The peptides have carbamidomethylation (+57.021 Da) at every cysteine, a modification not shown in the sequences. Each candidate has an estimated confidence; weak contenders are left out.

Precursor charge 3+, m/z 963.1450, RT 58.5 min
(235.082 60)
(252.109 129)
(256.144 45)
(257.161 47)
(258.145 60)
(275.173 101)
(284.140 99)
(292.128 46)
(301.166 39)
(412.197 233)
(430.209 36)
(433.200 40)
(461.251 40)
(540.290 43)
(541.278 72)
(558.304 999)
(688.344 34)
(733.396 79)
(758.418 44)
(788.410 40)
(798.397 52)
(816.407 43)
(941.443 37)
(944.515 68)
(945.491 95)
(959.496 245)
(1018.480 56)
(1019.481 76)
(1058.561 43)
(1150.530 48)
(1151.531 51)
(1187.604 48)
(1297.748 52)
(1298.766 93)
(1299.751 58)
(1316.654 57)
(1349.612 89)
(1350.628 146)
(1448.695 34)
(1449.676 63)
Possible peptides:
  NHSLSFGTDLGVSQKEEVPEGPYIQR | about even
Peaks accounted for: 235.082 (b2-NH3); 252.109 (b2); 733.396 (y6); 959.496 (y8); 1058.561 (y9); 1187.604 (y10); 1316.654 (y11)

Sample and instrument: Sample species: Dreissena polymorpha. Protease: trypsin. Spectra from Q Exactive.